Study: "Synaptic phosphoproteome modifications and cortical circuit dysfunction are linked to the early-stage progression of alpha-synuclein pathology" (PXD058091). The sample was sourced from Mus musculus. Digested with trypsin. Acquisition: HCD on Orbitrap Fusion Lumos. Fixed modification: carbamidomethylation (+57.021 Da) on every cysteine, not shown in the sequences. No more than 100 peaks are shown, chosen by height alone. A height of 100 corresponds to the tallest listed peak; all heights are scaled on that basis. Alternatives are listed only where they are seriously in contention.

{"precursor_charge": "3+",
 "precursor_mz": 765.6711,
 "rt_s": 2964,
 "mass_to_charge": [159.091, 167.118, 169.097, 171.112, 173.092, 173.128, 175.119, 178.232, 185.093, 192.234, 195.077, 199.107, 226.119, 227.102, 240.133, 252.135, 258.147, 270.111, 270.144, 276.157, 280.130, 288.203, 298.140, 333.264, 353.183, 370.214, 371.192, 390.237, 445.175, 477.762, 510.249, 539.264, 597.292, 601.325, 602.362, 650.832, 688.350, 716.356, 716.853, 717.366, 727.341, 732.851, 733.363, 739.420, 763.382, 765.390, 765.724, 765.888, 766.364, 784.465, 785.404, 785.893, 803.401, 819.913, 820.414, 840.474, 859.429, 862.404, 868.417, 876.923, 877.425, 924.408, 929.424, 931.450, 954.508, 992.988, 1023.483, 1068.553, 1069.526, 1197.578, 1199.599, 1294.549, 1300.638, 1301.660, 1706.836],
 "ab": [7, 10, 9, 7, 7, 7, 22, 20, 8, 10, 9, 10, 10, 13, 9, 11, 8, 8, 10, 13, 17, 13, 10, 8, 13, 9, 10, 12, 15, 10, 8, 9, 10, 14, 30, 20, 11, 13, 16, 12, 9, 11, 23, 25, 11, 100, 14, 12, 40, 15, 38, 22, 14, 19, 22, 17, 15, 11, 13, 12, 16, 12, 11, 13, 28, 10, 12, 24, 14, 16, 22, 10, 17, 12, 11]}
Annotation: 175.119 y1, 270.144 a3, 280.130 b3-H2O, 288.203 y2, 298.140 b3, 370.214 y6 2+, 371.192 int PTAT, 445.175 b4, 477.762 y8 2+, 602.362 y5, 650.832 y11 2+, 739.420 y6, 819.913 y15-H3PO4 2+, 820.414 y15-H3PO4 2+ 13C, 840.474 y7, 876.923 y16-H3PO4 2+, 877.425 y16-H3PO4 2+ 13C, 954.508 y8, 1068.553 y9, 1199.599 y10, 1300.638 y11
Assignment: (-17.03)-QSVM(+15.99)NS(+79.97)PTATMNNTHSNILR, probability 98%
Modified residues: cyclisation to pyroglutamate on the N-terminus, oxidation on M4 and phosphorylation on S6 | Molecular formula: C89H148N29O36PS2 | Precursor mass error: +4.1 ppm | Share of listed intensity explained: 32% | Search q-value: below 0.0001 | Source protein: Glutamate receptor ionotropic, NMDA 2B (Grin2b, Q01097) | Protein positions: 881-900 | Organism: Mus musculus | Order not fixed by the main ion series: Q1-V3, N5-A9, S16-I18